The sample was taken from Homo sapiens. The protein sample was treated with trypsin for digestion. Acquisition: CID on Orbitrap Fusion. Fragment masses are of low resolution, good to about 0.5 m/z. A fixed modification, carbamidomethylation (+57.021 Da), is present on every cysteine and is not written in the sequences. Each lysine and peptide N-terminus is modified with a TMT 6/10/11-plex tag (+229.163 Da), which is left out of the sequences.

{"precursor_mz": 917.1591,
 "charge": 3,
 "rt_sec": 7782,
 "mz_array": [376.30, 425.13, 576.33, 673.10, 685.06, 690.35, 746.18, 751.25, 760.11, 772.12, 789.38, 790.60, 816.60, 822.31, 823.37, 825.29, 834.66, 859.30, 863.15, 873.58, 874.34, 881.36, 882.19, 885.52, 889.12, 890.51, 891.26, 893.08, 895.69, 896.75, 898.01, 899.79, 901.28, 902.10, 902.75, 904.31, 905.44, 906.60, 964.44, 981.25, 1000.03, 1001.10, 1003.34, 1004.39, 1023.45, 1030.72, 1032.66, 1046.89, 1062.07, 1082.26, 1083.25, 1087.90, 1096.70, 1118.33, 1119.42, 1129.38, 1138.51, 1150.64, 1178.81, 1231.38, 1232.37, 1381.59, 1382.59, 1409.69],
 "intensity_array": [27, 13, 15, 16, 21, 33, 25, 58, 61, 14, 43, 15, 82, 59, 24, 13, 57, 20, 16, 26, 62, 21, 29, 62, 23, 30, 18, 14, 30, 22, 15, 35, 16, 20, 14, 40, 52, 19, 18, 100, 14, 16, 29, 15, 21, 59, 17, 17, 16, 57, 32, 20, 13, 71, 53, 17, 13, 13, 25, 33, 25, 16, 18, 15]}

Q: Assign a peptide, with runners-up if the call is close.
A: QVMYAPYPTTHIDVDVNTVK (secure, 99%)

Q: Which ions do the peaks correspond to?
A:
- b15^2+, 981.25
- b12^2+, 816.60
- y8, 1118.33
- b13^2+, 874.34
- b11^2+, 760.11
- b5, 822.31
- b16^2+, 1030.72
- b4, 751.25
- y13^2+, 834.66
- b7, 1082.26
- y8 13C, 1119.42
- y5, 789.38
- y6, 904.31
- y4, 690.35
- y9, 1231.38
- b7 13C, 1083.25
- y7, 1003.34
- y1 or b4^2+, 376.30
- y9 13C, 1232.37
- b5 13C, 823.37
- y10^2+, 685.06
- b17^2+, 1087.90
- y15^2+, 964.44
- b10, 1381.59
- b6-H2O, 901.28
- y3, 576.33
- y7 13C, 1004.39
- y16^2+, 1000.03

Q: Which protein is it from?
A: Guanine nucleotide exchange factor C9orf72 (C9orf72, Q96LT7), residues 297 to 316.

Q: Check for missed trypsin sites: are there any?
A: The peptide contains none.

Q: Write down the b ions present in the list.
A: b4, b5, b7, b10, b11, b12, b13, b15, b16 and b17.

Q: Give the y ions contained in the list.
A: y3, y4, y5, y6, y7, y8, y9, y10, y13, y15 and y16.